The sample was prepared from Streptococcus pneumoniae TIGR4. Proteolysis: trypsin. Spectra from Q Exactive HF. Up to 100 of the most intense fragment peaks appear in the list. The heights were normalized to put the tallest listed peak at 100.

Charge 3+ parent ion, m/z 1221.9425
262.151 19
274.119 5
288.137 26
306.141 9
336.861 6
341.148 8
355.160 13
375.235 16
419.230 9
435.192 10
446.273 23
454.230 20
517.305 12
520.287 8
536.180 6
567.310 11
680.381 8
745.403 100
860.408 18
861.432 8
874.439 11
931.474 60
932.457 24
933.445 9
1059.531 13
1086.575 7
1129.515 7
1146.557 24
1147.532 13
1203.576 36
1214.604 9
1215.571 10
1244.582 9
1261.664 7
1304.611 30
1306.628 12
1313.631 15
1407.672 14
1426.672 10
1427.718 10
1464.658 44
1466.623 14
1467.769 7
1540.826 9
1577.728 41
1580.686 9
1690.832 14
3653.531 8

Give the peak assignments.
262.151 is y2 +SR, 375.235 is y3 +L, 446.273 is y4 +A, 517.305 is y5 +A, 745.403 is y7 +PM, 874.439 is y8 +E, 931.474 is y9 +G, 1059.531 is y10 +Q, 1146.557 is y11 +S, 1203.576 is y12 +G, 1304.611 is y13 +T, 1464.658 is y14 +C(cam), 1577.728 is y15 +L, 1690.832 is y16 +I, 306.141 is b3 +GTF, 419.230 is b4 +I, 1407.672 is b12, 1129.515 is y11-NH3, 288.137 is b3-H2O, 341.148 is EPN internal, 355.160 is PAGE internal, 454.230 is IEPN internal, 567.310 is PAGEVL internal

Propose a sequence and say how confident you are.
- GTFIEPNEIKDYPAGEVLILC(cam)TGSQGEPMAALSR, very strong

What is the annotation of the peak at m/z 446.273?
At m/z 446.273 the ion is y4, which denotes the last 4 residues (ALSR), charge 1+.

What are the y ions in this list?
y2, y3, y4, y5, y7, y8, y9, y10, y11, y12, y13, y14, y15 and y16.

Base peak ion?
The peak at m/z 745.403 comes from y7, that is, the last 7 residues (PMAALSR), charge 1+.

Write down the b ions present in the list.
b3, b4 and b12.